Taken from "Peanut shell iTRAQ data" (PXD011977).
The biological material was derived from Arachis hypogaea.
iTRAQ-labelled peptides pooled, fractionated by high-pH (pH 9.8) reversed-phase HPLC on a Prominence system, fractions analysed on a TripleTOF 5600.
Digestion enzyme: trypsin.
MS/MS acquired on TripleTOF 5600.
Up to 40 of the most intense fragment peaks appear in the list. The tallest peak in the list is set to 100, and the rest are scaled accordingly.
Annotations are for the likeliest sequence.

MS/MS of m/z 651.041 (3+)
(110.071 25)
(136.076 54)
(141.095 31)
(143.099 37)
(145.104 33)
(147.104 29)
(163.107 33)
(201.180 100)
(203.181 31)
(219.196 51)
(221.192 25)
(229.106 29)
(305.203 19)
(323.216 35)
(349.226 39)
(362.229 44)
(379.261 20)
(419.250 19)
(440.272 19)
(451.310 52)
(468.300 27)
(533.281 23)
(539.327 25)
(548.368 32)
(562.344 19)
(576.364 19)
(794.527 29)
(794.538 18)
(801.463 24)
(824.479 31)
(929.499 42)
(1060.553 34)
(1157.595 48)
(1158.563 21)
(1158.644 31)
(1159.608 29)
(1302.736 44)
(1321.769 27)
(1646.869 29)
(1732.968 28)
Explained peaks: y8 929.499, y9 +M 1060.553, y10 +P 1157.595, b1 +(+304.21)-G 362.229, b2 +K(+304.21) 794.538, b7 1321.769
Likeliest peptide: (+304.21)-GK(+304.21)PMEGIVEQVR (probable, 90%)
Theoretical neutral mass: 1950.1182 Da | Bonds covered: 5 of 11 | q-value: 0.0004